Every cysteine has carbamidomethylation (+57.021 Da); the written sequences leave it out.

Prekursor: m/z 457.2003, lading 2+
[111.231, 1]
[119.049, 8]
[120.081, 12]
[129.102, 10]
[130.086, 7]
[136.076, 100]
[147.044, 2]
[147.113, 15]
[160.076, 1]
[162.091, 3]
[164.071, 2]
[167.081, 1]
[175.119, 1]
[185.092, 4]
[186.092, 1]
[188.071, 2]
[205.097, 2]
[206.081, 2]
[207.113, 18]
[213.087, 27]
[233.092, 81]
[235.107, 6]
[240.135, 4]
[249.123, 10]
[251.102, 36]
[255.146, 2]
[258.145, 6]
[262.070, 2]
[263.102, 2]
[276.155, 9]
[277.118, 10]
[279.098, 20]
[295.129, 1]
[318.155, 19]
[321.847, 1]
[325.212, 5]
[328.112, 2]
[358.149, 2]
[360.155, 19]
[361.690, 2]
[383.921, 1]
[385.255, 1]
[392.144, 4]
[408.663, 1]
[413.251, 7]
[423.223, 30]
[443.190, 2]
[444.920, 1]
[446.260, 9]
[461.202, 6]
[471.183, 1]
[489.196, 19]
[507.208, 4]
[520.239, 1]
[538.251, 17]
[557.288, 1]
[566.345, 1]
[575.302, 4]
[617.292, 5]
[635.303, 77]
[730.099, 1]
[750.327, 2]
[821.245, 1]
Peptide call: YDPDFEK
Assignment confidence: 99%
Stretches of unproven order: none
Peak annotations:
y1	147.113
y2	276.155
y3	423.223
y4	538.251
y5	635.303
y5²⁺	318.155
y6	750.327
b2	279.098
y1-H2O	129.102
y1-NH3	130.086
y2-H2O	258.145
y4-H2O	520.239
y5-H2O	617.292
a2	251.102
int DP-CO	185.092
int DP	213.087
int DF-CO	235.107
int FE-CO	249.123
int DF	263.102
int FE	277.118
int DPD	328.112
int PDF	360.155
int DFE	392.144
int PDFE	489.196
immonium F	120.081
immonium Y	136.076

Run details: Organism(s): Homo sapiens. Tandem mass spectra were obtained by HCD.